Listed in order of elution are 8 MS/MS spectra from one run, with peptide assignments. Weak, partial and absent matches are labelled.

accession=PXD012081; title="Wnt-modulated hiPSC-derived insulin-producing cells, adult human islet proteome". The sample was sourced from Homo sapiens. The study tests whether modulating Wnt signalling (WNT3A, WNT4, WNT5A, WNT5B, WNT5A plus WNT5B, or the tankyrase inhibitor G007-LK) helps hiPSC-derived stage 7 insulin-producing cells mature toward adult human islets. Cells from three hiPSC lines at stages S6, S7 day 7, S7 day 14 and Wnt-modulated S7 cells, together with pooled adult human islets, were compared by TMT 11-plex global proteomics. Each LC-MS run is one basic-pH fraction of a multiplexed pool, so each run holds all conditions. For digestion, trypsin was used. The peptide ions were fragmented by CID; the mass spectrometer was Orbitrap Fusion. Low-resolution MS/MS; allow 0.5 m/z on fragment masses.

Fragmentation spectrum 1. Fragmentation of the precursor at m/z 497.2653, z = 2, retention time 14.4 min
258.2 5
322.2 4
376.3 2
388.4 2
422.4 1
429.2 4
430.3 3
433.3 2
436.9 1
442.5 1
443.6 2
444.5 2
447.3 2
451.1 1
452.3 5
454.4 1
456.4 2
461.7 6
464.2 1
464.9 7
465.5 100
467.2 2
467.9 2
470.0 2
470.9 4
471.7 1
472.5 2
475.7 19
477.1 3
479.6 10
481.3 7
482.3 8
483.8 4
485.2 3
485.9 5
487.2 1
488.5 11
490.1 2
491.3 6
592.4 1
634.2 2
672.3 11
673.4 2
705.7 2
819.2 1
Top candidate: unknown

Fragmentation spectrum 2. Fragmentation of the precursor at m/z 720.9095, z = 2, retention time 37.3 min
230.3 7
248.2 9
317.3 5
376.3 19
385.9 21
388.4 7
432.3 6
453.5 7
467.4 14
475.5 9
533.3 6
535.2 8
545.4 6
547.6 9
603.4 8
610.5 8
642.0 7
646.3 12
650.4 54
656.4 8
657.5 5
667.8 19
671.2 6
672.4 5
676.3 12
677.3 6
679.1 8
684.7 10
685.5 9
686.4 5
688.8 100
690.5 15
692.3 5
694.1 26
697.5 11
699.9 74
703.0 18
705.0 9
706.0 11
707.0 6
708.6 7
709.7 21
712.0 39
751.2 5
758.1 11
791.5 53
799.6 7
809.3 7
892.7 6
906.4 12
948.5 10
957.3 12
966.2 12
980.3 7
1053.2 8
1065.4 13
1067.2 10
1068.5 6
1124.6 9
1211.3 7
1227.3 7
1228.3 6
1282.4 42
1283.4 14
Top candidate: none found

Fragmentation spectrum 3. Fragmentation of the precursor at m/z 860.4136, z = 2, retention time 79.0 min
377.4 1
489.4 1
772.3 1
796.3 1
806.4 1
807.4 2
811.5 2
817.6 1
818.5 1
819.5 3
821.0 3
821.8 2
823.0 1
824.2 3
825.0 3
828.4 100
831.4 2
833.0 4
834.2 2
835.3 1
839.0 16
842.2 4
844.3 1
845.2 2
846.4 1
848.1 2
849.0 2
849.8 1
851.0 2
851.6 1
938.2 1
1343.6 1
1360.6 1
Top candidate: no reliable match

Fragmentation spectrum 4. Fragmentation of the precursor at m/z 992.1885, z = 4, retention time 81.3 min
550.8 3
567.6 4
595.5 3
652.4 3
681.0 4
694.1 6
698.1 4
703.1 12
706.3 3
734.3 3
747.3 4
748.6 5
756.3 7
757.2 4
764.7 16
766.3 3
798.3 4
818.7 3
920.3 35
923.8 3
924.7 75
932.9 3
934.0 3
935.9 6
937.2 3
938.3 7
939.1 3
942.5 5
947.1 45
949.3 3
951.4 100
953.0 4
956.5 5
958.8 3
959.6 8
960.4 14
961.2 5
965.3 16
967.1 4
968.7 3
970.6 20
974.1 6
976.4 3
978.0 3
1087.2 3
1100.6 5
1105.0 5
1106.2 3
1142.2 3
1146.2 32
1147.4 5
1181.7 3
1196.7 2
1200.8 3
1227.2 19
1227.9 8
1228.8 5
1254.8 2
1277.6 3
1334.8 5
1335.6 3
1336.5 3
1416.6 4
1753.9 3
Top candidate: no confident match

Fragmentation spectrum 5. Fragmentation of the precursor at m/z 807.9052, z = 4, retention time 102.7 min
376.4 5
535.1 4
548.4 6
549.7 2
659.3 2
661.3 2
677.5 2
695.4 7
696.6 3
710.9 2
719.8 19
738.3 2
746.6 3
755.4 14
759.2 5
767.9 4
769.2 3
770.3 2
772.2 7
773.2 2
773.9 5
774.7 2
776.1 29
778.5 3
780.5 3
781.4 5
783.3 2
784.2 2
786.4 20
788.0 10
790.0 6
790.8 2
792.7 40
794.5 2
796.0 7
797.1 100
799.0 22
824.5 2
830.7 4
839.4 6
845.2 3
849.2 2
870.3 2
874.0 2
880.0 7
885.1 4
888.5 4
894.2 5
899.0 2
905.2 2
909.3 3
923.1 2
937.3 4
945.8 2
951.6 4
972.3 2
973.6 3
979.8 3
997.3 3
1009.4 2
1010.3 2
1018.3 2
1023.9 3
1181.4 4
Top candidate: none found

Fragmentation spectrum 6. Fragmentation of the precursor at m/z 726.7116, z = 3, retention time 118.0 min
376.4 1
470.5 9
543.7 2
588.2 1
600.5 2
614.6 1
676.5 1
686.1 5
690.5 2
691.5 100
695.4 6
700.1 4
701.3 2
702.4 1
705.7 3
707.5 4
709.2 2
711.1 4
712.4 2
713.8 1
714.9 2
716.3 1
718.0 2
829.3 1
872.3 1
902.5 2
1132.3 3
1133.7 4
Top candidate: no confident match

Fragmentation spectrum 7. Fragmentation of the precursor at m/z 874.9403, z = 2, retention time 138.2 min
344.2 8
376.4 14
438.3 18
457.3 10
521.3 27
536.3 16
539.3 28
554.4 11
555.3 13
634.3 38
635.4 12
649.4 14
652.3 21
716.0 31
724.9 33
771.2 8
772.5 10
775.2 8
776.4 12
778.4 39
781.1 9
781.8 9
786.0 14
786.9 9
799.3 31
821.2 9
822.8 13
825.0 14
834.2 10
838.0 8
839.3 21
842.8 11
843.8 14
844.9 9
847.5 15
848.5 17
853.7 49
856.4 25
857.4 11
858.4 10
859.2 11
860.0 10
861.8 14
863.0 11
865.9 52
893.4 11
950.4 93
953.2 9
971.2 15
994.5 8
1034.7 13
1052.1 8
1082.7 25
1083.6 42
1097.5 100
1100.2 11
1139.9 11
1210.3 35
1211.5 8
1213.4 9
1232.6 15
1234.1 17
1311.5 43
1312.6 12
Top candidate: none found

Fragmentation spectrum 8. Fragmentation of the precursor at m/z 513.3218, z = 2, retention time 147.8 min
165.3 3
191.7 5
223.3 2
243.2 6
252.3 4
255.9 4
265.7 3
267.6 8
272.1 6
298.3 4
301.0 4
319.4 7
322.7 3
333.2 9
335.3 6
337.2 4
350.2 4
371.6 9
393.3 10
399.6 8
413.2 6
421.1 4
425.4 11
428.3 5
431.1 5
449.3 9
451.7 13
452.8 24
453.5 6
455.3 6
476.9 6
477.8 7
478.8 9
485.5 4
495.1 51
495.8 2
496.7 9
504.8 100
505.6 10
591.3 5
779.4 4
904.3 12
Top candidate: none found